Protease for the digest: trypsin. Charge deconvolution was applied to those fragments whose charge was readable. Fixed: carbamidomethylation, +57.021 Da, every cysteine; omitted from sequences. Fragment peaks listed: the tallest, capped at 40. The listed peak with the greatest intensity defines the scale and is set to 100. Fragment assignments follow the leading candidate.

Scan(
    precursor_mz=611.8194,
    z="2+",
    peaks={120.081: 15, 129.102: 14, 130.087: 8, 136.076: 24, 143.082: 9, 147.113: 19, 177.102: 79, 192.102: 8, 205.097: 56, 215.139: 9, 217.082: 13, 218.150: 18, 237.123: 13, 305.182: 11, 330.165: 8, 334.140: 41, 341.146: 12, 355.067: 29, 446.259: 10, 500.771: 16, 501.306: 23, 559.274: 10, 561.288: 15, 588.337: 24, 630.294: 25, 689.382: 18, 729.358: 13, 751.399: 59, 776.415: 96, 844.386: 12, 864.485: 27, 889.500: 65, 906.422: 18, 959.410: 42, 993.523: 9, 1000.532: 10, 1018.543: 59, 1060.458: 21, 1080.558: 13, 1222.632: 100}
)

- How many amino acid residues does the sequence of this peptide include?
  12 residues.

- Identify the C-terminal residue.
  K, lysine.

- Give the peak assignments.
    129.10 y1-H2O
  130.09 y1-NH3
  136.08 immonium Y
  143.08 b2
  147.11 y1
  305.18 y3
  330.17 int(SEI)
  341.15 b4-H2O
  501.31 y5
  588.34 y6
  751.40 y7
  864.49 y8
  993.52 y9
  1080.56 y10
  1222.63 precursor

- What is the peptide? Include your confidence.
  * AASEIYSPVTGK - 0.99

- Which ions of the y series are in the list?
  y1, y3, y5, y6, y7, y8, y9 and y10.

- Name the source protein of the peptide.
  Glycine cleavage system H protein (LOC113497827, A0A7E5VYH4, Trichoplusia ni), residues 98 to 109.